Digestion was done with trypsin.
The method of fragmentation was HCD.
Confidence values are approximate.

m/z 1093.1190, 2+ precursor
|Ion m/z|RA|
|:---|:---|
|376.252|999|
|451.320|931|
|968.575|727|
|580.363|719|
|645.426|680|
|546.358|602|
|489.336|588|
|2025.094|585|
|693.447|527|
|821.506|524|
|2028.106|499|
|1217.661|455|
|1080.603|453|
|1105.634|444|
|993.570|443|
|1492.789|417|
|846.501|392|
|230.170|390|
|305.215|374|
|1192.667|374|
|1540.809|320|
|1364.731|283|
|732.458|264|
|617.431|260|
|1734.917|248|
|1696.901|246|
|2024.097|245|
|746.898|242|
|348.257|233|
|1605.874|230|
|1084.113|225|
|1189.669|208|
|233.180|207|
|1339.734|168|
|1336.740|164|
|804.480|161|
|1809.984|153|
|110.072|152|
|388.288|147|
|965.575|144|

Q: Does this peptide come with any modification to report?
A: Yes, a TMTpro tag on the N-terminus and a TMTpro tag on K14.

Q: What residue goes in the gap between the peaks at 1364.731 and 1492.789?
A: Difference 128.058, in line with glutamine (Q) (residue mass 128.059).

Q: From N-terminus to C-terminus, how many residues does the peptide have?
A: Its length is 14 residues.

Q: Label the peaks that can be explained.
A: 451.320 -> y1 +K(tmtpro), 580.363 -> y2 +E, 693.447 -> y3 +I, 821.506 -> y4 +Q, 968.575 -> y5 +F, 1105.634 -> y6 +H, 1192.667 -> y7 +S, 1339.734 -> y8 +F, 1540.809 -> y10 +SN, 1696.901 -> y12 +GV, 1809.984 -> y13 +L, 376.252 -> b1 +(tmtpro)-A, 489.336 -> b2 +L, 546.358 -> b3 +G, 645.426 -> b4 +V, 732.458 -> b5 +S, 846.501 -> b6 +N, 993.570 -> b7 +F, 1080.603 -> b8 +S, 1217.661 -> b9 +H, 1364.731 -> b10 +F, 1492.789 -> b11 +Q, 746.898 -> b11²⁺, 1605.874 -> b12 +I, 1734.917 -> b13 +E, 804.480 -> y4-NH3, 348.257 -> a1, 617.431 -> a4, 965.575 -> a7, 1189.669 -> a9, 1336.740 -> a10, 1084.113 -> prec-H2O²⁺, 110.072 -> immonium H, 305.215 -> whole tag

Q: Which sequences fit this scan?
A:
#1 (tmtpro)-ALGVSNFSHFQIEK(tmtpro)	firm, 99%

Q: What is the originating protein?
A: Aldo-keto reductase family 1 member B10 (AKR1B10, O60218, Homo sapiens), residues 156 to 169.